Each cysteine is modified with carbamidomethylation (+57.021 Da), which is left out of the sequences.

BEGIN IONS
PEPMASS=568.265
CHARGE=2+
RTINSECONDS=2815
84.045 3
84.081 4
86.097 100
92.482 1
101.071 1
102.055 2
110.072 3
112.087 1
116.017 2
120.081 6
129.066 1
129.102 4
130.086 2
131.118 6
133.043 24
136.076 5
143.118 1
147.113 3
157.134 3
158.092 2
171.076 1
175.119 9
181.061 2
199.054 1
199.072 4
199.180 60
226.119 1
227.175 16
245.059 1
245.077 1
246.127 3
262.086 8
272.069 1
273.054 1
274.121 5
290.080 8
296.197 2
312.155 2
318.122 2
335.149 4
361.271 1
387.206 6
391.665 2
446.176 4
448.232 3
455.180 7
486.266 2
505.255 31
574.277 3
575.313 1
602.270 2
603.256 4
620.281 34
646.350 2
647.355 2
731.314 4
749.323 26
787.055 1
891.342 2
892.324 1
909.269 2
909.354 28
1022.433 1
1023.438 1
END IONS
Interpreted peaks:
86.10  immonium L/I
199.18  a2
620.28  y5
505.26  y4
909.35  y7
749.32  y6
133.04  immonium C(cam)
227.18  b2
175.12  y1
262.09  CE-CO internal
290.08  CE internal
455.18  y7^2+
387.21  b3
274.12  LC internal
731.31  y6-H2O
446.18  y7-H2O^2+
603.26  y5-NH3
335.15  y2
84.05  immonium E-H2O
448.23  y3
246.13  LC-CO internal
318.12  y2-NH3
102.06  immonium E
891.34  y7-H2O
158.09  y1-NH3
1023.44  y8 isotope
1022.43  y8
112.09  immonium R-NH3
892.32  y7-NH3
245.08  EN(+0.98) internal
272.07  CE-H2O internal
Plausible peptides:
- LLCEN(+0.98)GLCR [99%]
Modifications: deamidation on N5
Chemical formula: C45H78N14O16S2
Monoisotopic mass: 1134.5162 Da
Matched intensity: 84%
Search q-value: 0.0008
From protein: Fibrillin-1 (fbn1, A0A8P4KN02)
Residues: 812-820
Organism: Dicentrarchus labrax
Order taken from the database: none

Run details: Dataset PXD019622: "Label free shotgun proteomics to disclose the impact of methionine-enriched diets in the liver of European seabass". The sample was taken from Dicentrarchus labrax. Sample details: material: liver; time: 85 days of feeding. Digested with trypsin. Measurements were performed with Q Exactive as the instrument.